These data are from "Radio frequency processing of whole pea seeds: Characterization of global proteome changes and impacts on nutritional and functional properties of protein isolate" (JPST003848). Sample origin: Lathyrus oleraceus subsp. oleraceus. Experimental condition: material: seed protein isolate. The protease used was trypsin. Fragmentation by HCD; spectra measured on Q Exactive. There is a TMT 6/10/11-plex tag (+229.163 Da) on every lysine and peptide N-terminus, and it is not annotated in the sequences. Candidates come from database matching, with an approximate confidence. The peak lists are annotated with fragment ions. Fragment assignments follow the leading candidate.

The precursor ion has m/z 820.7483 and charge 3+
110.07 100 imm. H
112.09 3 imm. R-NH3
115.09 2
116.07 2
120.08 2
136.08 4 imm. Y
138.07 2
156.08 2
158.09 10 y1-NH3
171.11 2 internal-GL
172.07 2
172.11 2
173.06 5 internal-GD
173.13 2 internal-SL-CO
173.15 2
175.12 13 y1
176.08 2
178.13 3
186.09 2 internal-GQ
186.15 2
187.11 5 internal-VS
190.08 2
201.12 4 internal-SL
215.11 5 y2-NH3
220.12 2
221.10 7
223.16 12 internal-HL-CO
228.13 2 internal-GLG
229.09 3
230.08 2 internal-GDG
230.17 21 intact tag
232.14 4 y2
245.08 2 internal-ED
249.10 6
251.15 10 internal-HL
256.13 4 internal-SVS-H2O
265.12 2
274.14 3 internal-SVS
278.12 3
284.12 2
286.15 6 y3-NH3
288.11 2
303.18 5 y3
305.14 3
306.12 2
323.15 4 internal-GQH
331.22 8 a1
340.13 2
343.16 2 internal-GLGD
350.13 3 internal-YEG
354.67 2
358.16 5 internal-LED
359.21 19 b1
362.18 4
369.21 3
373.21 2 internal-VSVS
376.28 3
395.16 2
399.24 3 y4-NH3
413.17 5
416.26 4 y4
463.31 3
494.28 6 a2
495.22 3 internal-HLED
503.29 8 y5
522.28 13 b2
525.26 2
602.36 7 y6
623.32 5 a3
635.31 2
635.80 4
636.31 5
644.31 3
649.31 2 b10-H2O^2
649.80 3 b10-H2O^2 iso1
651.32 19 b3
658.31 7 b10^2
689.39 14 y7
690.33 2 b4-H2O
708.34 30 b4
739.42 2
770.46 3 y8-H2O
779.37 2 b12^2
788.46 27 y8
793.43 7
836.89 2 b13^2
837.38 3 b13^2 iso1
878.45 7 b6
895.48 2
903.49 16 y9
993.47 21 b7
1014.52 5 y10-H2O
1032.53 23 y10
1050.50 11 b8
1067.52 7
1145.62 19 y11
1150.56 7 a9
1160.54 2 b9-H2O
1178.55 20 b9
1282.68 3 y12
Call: EYEGLGDGQHLEDVSVSLAGR 0.99
Modified residues: only the fixed ones; Theoretical neutral mass: 2459.2131 Da; Error: +4.0 ppm; Explained intensity: 83%; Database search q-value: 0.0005; Residues the ladder does not order: L5-G6